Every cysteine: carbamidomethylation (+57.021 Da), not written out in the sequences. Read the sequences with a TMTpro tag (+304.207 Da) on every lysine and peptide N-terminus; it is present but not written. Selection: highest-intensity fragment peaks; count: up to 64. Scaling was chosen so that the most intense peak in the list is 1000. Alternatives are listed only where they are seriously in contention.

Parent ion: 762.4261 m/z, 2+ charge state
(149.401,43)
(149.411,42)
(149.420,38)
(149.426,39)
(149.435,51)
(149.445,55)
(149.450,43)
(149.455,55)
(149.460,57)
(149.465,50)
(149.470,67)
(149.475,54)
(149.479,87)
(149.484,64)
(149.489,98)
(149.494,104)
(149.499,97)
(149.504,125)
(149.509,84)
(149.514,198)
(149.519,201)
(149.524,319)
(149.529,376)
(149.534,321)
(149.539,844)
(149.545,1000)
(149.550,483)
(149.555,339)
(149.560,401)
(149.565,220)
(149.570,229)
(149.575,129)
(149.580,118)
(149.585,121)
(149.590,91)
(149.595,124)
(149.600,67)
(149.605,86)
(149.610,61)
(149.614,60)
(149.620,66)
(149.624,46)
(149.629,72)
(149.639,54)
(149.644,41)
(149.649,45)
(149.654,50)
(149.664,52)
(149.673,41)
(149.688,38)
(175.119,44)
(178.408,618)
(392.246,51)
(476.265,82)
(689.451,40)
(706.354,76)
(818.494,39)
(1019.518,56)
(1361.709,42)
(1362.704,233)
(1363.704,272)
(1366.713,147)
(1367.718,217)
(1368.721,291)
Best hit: SILAETEGMLR 90%
Cleavages seen: 6 of 10
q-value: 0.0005
Source protein: Ribosome-binding protein 1 (RRBP1, Q9P2E9)
Organism: Homo sapiens
Order not fixed by the main ion series: L3-A4, T6-E7, G8-L10
Peak labels:
(149.401,43) (none)
(149.411,42) (none)
(149.420,38) (none)
(149.426,39) (none)
(149.435,51) (none)
(149.445,55) (none)
(149.450,43) (none)
(149.455,55) (none)
(149.460,57) (none)
(149.465,50) (none)
(149.470,67) (none)
(149.475,54) (none)
(149.479,87) (none)
(149.484,64) (none)
(149.489,98) (none)
(149.494,104) (none)
(149.499,97) (none)
(149.504,125) (none)
(149.509,84) (none)
(149.514,198) (none)
(149.519,201) (none)
(149.524,319) (none)
(149.529,376) (none)
(149.534,321) (none)
(149.539,844) (none)
(149.545,1000) (none)
(149.550,483) (none)
(149.555,339) (none)
(149.560,401) (none)
(149.565,220) (none)
(149.570,229) (none)
(149.575,129) (none)
(149.580,118) (none)
(149.585,121) (none)
(149.590,91) (none)
(149.595,124) (none)
(149.600,67) (none)
(149.605,86) (none)
(149.610,61) (none)
(149.614,60) (none)
(149.620,66) (none)
(149.624,46) (none)
(149.629,72) (none)
(149.639,54) (none)
(149.644,41) (none)
(149.649,45) (none)
(149.654,50) (none)
(149.664,52) (none)
(149.673,41) (none)
(149.688,38) (none)
(175.119,44) (y1+)
(178.408,618) (none)
(392.246,51) (b1+)
(476.265,82) (y4+)
(689.451,40) (b4+)
(706.354,76) (y6+)
(818.494,39) (b5+)
(1019.518,56) (y9+)
(1361.709,42) (none)
(1362.704,233) (none)
(1363.704,272) (none)
(1366.713,147) (none)
(1367.718,217) (none)
(1368.721,291) (none)

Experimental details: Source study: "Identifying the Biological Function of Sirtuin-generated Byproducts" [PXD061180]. The sample was sourced from Homo sapiens. Recorded for this sample: strain: HCT116; material: cell lysate; extract: soluble fraction after 48-58 °C heat gradient; multiplexed treatments: water control, O-acetyl-ADP-ribose, ADP-ribose, nicotinamide, NAD, AMP (1 mM each). The enzyme used for digestion was trypsin. Setup: Orbitrap Fusion Lumos, HCD.